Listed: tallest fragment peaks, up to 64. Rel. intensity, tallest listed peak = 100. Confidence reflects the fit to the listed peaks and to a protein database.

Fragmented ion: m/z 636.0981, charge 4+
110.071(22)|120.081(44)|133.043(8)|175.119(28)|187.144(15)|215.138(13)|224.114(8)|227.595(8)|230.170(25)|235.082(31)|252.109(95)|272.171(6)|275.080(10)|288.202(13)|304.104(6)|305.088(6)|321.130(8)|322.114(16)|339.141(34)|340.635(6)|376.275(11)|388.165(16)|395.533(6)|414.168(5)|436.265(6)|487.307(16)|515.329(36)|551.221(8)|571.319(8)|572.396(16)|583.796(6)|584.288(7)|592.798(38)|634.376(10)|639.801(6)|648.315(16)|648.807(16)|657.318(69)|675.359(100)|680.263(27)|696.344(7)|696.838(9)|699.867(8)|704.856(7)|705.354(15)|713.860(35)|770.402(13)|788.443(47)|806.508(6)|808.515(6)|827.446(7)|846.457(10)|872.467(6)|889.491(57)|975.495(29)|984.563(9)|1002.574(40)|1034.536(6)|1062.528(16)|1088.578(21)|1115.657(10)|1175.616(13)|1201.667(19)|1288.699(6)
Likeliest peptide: NHSPDEFK(tmt)ELILTLC(cam)NLIR
Confidence in the match: high
Chemical formula: C110[13C]4H186N29[15N]O33S
Matched intensity: 86%
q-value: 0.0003
From protein: Enoyl-[acyl-carrier-protein] reductase, mitochondrial (Mecr, Q9DCS3)
Protein positions: 318-336
Residues the ladder does not order: N1-H2, P4-D5, N16-L17
Labelled peaks:
675.359	y5
252.109	b2
657.318	b9^2
889.491	y7
788.443	y6
120.081	F immonium
1002.574	y8
592.798	b8^2
515.329	y4
713.860	b10^2
339.141	b3
235.082	b2-NH3
975.495	internal PDEFK(tmt)E
175.119	y1
680.263	b6
230.170	intact tag
110.071	H immonium
322.114	b3-NH3
648.807	b9-NH3^2
487.307	internal K(tmt)E
388.165	internal LC(cam)N
1062.528	b16-NH3^2
648.315	b9-H2O^2
705.354	b10-NH3^2
187.144	internal LT-CO
770.402	b11^2
1175.616	b18-NH3^2
288.202	y2
215.138	internal LT
634.376	internal EFK(tmt)
846.457	internal PDEFK(tmt)
1115.657	y9
275.080	internal C(cam)N
984.563	y8-H2O
551.221	b5
224.114	a2
321.130	b3-H2O
133.043	C(cam) immonium
704.856	b10-H2O^2
584.288	b8-NH3^2
583.796	b8-H2O^2
340.635	b6^2
872.467	y7-NH3
395.533	b8^3
414.168	b7^2

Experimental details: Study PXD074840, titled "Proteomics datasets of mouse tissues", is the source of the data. Sample species: Mus musculus. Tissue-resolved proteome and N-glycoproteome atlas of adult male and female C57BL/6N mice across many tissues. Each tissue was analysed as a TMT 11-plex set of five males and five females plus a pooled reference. The sample: strain: C57BL/6N; sex: male and female mixed in TMT set. For digestion, trypsin was used. The instrument in this experiment was Orbitrap Exploris 240; ions were fragmented by HCD.